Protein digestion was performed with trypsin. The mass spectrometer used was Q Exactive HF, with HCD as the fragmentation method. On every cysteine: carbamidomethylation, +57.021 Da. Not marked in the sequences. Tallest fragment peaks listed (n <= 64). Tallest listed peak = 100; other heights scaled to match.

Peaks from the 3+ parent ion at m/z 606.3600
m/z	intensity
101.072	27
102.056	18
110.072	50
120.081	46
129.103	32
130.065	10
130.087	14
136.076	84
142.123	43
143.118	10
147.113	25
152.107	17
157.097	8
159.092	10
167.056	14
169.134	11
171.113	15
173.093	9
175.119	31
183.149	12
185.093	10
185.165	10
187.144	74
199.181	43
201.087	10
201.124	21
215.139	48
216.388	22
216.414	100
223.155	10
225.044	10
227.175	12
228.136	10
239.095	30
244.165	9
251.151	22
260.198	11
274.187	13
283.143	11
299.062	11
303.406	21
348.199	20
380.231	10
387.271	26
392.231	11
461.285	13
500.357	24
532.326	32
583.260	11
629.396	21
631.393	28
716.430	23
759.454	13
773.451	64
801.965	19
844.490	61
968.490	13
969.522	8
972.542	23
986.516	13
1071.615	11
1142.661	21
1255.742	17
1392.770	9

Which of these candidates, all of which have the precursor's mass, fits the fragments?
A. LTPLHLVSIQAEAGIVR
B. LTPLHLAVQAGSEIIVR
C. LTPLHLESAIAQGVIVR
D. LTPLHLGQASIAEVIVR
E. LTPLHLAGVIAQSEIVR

B, i.e. LTPLHLAVQAGSEIIVR. Match counts for b and y ions: 8 for A, 14 for B, 8 for C, 8 for D and 9 for E.

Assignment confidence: very strong, 99%
Annotated peaks: 101.072: imm Q, 102.056: imm E, 110.072: imm H, 175.119: y1, 187.144: a2, 215.139: b2, 274.187: y2, 387.271: y3, 461.285: internal-PLHL, 500.357: y4, 532.326: internal-PLHLA, 629.396: y5, 631.393: internal-PLHLAV, 716.430: y6, 773.451: y7, 801.965: y15(2+), 844.490: y8, 972.542: y9, 1071.615: y10, 1142.661: y11, 1255.742: y12